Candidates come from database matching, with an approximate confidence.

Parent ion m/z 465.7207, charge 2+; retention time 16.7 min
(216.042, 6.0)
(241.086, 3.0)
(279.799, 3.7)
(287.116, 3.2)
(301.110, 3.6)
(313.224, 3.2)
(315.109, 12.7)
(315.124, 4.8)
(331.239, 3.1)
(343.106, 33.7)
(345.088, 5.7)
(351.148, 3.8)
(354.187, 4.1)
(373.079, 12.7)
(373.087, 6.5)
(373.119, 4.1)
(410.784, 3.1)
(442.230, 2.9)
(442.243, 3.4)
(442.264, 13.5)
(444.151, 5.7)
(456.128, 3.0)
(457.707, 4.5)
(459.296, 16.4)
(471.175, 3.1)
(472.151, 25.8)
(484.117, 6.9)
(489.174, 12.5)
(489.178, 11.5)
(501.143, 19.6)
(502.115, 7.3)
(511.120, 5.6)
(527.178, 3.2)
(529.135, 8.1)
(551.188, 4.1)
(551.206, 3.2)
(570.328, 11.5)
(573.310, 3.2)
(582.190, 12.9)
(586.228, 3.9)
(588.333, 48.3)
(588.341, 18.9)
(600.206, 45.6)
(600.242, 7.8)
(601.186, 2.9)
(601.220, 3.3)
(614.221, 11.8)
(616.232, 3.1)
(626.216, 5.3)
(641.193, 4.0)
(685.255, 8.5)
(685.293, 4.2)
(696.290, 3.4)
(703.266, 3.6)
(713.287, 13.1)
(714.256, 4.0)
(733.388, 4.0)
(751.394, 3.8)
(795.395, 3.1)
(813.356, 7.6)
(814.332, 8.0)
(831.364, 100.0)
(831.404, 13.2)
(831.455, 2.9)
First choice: VY(ph)EQLAK (prob. 99%)
Mods: phosphorylation on Y2; Molecular formula: C39H64N9O15P; Monoisotopic mass: 929.4259 Da; Error: +1.0 ppm; Neutral mass: 929.427 Da
Peak assignments: y3 331.24; y4 459.30; y5 588.33; y6 831.36; b2 343.11; b3 472.15; b4 600.21; b5 713.29; y3-H2O 313.22; y4-NH3 442.26; y5-H2O 570.33; y6-H2O 813.36; y6-NH3 814.33; b4-H2O 582.19; a2 315.11; a3 444.15; a5 685.29; int. Y(ph)E 373.08; int. EQLA 442.23; int. Y(ph)EQL 614.22; Imm-Y(ph) 216.04

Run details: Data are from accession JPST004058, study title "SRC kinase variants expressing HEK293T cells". Sample from Homo sapiens. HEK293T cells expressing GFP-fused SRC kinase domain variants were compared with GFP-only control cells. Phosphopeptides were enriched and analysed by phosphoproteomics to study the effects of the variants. Peptides were generated by digestion with trypsin.